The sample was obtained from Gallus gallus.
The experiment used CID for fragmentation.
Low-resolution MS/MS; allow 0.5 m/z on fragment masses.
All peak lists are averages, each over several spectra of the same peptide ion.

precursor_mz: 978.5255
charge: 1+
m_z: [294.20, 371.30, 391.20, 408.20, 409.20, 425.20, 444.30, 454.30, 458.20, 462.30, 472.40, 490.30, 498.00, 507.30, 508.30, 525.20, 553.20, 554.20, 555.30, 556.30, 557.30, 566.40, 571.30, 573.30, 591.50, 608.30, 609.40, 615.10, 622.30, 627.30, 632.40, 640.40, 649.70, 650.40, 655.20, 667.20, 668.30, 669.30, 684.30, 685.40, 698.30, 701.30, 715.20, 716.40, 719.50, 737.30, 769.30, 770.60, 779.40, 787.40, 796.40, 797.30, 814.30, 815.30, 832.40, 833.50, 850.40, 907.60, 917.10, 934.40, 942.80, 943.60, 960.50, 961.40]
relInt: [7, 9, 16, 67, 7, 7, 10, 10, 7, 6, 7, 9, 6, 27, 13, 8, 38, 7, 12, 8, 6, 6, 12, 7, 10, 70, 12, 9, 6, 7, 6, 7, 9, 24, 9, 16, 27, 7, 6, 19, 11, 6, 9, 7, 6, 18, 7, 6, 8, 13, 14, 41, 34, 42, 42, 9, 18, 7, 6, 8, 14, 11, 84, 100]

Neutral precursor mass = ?
Multiplying (m/z − 1.00728) by 1 gives a neutral mass of 977.518 Da.

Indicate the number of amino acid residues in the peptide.
It contains 9 residues.

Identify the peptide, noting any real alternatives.
AGLETVNFK [0.99]

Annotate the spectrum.
y3 +NFK at 408.20; y4 +V at 507.30; y5 +T at 608.30; y6 +E at 737.30; y7 +L at 850.40; b4 at 371.30; b6 +TV at 571.30; b7 +N at 685.40; b8 +F at 832.40; y3-NH3 at 391.20; b5-H2O at 454.30; b6-H2O at 553.20; b8-H2O at 814.30; a5 at 444.30; prec-H2O at 960.50; y3 iso1 at 409.20; b6-H2O iso1 at 554.20; y5 iso1 at 609.40; b8 iso1 at 833.50